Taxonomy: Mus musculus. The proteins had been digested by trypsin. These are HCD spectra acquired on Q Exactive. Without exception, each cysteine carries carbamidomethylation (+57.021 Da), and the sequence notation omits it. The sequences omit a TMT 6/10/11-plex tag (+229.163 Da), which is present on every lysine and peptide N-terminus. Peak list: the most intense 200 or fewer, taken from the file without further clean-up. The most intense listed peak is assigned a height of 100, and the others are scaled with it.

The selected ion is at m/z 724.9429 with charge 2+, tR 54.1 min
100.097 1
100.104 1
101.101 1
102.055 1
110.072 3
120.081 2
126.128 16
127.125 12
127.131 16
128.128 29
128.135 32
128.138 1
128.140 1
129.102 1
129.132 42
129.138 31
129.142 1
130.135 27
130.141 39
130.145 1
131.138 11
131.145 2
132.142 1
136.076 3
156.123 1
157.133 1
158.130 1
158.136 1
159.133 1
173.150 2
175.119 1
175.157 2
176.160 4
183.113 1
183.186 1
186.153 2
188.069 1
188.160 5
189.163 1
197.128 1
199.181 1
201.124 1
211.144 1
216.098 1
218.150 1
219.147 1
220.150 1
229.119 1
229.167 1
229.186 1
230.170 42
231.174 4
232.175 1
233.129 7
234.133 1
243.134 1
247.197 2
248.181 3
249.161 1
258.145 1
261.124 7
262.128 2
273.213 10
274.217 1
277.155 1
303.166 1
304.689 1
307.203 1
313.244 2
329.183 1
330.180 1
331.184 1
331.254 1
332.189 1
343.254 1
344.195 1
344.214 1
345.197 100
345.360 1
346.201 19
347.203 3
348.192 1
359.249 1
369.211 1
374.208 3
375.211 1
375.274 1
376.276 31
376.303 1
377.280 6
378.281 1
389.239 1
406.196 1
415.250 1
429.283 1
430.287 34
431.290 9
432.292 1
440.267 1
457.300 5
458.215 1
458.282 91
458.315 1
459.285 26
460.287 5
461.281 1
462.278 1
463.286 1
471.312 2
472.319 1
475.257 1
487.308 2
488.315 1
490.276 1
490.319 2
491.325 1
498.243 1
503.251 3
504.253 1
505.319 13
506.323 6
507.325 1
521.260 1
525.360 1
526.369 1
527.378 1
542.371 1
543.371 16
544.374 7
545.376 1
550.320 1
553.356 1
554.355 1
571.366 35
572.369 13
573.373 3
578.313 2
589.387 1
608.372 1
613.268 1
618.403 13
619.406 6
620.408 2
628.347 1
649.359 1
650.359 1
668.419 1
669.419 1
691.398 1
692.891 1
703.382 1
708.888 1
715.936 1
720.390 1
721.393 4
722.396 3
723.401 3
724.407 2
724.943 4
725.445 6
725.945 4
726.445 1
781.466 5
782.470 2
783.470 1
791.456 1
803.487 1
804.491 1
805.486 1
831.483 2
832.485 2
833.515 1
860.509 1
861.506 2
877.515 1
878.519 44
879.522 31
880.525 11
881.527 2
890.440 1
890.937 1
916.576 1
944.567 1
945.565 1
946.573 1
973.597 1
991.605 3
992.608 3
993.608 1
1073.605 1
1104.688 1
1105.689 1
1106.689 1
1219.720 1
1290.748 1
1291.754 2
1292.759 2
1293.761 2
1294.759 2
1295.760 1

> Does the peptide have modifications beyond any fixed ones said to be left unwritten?
No modifications to list.

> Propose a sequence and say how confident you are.
DLIPYLEK
Assignment confidence: 99%

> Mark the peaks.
{"376.28": "y1", "505.32": "y2", "618.40": "y3", "781.47": "y4", "878.52": "y5", "991.61": "y6", "1104.69": "y7", "345.20": "b1", "458.28": "b2", "571.37": "b3", "668.42": "b4", "831.48": "b5", "944.57": "b6", "1073.61": "b7", "359.25": "y1-NH3", "487.31": "y2-H2O", "860.51": "y5-H2O", "973.60": "y6-H2O", "440.27": "b2-H2O", "553.36": "b3-H2O", "430.29": "a2", "543.37": "a3", "803.49": "a5", "916.58": "a6", "715.94": "precursor-H2O(2+)", "724.94": "precursor(2+)", "211.14": "internal-IP", "233.13": "internal-PY-CO", "243.13": "internal-LE", "249.16": "internal-YL-CO", "261.12": "internal-PY", "277.16": "internal-YL", "374.21": "internal-IPY", "406.20": "internal-YLE", "503.25": "internal-PYLE", "102.06": "Imm-E", "136.08": "Imm-Y", "230.17": "intact tag", "126.13": "tag reporter", "127.13": "tag reporter", "127.13": "tag reporter", "128.13": "tag reporter", "128.14": "tag reporter", "128.14": "tag reporter", "128.14": "tag reporter", "129.13": "tag reporter", "129.14": "tag reporter", "129.14": "tag reporter", "130.14": "tag reporter", "130.14": "tag reporter", "130.15": "tag reporter", "131.14": "tag reporter", "131.15": "tag reporter", "132.14": "tag reporter+i", "231.17": "intact tag+i", "232.18": "intact tag+2i", "234.13": "internal-PY-CO+i", "262.13": "internal-PY+i", "346.20": "b1+i", "347.20": "b1+2i", "375.21": "internal-IPY+i", "377.28": "y1+i", "378.28": "y1+2i", "431.29": "a2+i", "432.29": "a2+2i", "459.29": "b2+i", "460.29": "b2+2i", "488.32": "y2-H2O+i", "504.25": "internal-PYLE+i", "506.32": "y2+i", "507.33": "y2+2i", "544.37": "a3+i", "545.38": "a3+2i", "554.36": "b3-H2O+i", "572.37": "b3+i", "573.37": "b3+2i", "619.41": "y3+i", "620.41": "y3+2i", "669.42": "b4+i", "725.45": "precursor(2+)+i", "725.95": "precursor(2+)+2i", "726.45": "precursor(2+)+3i", "782.47": "y4+i", "783.47": "y4+2i", "804.49": "a5+i", "832.49": "b5+i", "879.52": "y5+i", "880.53": "y5+2i", "881.53": "y5+3i", "945.57": "b6+i", "946.57": "b6+2i", "992.61": "y6+i", "993.61": "y6+2i", "1105.69": "y7+i", "1106.69": "y7+2i"}

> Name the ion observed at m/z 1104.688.
The peak at m/z 1104.688 is the ion y7, which here means the last 7 residues (LIPYLEK), charge 1+.

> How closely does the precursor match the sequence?
By calculation the m/z is 724.9419, which means an error of +1.4 ppm.

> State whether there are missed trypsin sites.
Missed cleavages: none.